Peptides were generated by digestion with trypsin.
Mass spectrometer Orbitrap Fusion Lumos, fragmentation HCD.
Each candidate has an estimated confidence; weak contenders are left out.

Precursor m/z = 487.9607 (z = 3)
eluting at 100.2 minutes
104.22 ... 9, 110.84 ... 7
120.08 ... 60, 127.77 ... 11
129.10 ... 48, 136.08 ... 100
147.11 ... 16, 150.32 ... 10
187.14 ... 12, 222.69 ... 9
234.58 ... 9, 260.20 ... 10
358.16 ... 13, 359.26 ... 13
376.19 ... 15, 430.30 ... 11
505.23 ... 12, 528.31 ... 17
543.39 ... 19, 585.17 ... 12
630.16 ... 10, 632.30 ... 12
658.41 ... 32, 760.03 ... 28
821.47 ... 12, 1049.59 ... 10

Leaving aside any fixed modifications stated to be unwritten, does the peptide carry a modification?
No, none.

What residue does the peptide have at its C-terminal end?
Lysine (K).

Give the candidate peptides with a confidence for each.
KGSLAALYDLAVLK
Confidence in the match: 99%
Competing matches: none found

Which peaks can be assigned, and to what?
129.10 y1-H2O+, 136.08 imm. Y, 147.11 y1+, 260.20 y2+, 359.26 y3+, 430.30 y4+, 528.31 b6+, 543.39 y5+, 658.41 y6+, 821.47 y7+